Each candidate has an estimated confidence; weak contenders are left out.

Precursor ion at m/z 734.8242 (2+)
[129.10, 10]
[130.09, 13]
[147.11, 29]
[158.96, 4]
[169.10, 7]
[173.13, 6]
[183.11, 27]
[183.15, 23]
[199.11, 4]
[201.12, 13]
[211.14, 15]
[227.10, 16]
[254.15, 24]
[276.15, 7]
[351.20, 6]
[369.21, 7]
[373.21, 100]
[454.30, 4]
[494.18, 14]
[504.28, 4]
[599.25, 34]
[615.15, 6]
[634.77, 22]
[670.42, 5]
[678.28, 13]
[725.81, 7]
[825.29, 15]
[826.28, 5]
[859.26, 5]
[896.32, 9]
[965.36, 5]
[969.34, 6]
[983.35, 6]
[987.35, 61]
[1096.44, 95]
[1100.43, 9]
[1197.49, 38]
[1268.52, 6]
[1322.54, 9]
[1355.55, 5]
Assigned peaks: 129.10: y1-H2O, 130.09: y1-NH3, 147.11: y1, 169.10: internal-AP, 173.13: a2, 183.11: b2-H2O, 183.15: internal-PL-CO, 199.11: internal-PE-CO, 201.12: b2, 211.14: internal-PL, 227.10: internal-PE, 254.15: b3-H2O, 276.15: y2, 351.20: b4-H2O, 369.21: b4, 373.21: y3, 494.18: y9^2, 599.25: y11^2, 615.15: internal-PSSC[+45.9877]GD[+21.9819], 634.77: y12^2, 678.28: y13^2, 725.81: precursor-H2O^2, 969.34: y9-H2O, 987.35: y9, 1096.44: b11, 1100.43: y10, 1197.49: y11, 1268.52: y12, 1322.54: b13, 1355.55: y13
Assignment: LSAPLPSSC(+45.99)GDPEK plus a sodium ion in place of a proton (+21.982 Da), site not determined (weak)
Neutral mass: 1467.634 Da

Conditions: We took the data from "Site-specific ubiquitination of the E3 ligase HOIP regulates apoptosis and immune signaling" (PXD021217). Sample origin: Homo sapiens. Sample details: strain: HEK293T; material: cells; extract: GST-linear TUBE pulldown, in-gel tryptic digest. Protein digestion was performed with trypsin. Fragment spectra were generated by HCD and measured on Q Exactive.